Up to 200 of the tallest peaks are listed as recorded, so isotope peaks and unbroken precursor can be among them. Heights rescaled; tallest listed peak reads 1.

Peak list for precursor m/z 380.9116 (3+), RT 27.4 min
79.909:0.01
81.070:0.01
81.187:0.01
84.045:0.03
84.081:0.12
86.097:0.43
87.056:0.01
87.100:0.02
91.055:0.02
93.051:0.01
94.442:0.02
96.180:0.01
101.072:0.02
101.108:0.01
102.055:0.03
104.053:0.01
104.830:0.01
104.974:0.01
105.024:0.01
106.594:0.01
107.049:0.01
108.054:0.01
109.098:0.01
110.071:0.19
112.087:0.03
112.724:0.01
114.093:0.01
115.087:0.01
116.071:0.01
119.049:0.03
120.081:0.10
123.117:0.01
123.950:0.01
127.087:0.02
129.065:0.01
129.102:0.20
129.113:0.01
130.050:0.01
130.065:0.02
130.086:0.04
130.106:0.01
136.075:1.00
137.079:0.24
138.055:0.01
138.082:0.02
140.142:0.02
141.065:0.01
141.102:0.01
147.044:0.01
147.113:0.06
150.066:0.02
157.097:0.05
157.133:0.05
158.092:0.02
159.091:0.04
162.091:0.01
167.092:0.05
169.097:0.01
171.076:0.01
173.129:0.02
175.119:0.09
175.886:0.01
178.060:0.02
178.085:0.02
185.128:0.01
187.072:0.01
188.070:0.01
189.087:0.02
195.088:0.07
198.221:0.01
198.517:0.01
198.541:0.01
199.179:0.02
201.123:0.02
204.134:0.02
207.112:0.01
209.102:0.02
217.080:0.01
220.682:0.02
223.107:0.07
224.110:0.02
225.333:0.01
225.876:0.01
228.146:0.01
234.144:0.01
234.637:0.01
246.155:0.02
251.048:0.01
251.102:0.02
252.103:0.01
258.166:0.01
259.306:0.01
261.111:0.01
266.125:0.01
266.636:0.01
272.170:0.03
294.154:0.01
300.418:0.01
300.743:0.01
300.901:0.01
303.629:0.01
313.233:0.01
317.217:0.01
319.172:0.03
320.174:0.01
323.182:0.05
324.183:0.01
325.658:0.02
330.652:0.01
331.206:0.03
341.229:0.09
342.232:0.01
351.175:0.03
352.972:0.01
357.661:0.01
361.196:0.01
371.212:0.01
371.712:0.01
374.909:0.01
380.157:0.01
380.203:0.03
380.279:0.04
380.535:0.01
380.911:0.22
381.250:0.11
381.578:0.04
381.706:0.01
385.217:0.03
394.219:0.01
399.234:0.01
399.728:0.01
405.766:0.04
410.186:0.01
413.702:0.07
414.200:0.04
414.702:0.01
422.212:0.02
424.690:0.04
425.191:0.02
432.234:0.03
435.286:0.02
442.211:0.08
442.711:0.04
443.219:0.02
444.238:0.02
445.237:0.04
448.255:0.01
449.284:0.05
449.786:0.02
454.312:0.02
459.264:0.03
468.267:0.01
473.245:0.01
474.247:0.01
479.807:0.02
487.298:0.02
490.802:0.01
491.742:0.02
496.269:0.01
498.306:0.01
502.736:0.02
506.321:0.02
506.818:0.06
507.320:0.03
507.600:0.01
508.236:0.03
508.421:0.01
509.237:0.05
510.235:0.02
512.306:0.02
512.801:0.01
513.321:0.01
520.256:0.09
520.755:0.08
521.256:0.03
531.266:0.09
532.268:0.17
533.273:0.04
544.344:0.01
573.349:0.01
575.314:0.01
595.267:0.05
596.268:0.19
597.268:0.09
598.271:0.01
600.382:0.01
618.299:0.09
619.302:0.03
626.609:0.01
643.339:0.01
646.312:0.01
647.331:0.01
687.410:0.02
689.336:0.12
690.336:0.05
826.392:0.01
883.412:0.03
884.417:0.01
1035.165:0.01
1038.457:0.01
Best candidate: RALLSLRSPK (near certain, 99%)
Calculated monoisotopic mass: 1139.7139 Da
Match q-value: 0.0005
Source protein: Melanoma-associated antigen D2 (MAGED2, Q9UNF1)
Protein positions: 240-249
Observed mass: 1139.713 Da
Fragment ions: y1 at 147.11, y4 at 487.30, y5 at 600.38, y6 at 687.41, b2 at 228.15, b3 at 341.23, b4 at 454.31, b7 2+ at 405.77, b8 2+ at 449.28, y1-H2O at 129.10, y1-NH3 at 130.09, y3-H2O 2+ at 157.10, a1 at 129.11, a3 at 313.23, precursor-H2O 3+ at 374.91, precursor 3+ at 380.91, immonium K-NH3 at 84.08, immonium L/I at 86.10, immonium K at 101.11, immonium R-NH3 at 112.09, immonium L/I iso1 at 87.10, b3 iso1 at 342.23, precursor 3+ iso1 at 381.25, b8 2+ iso1 at 449.79

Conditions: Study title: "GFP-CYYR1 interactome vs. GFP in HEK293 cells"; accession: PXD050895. The sample under study is from Homo sapiens. The peptides result from digestion with trypsin. Instrument: Q Exactive HF-X, HCD.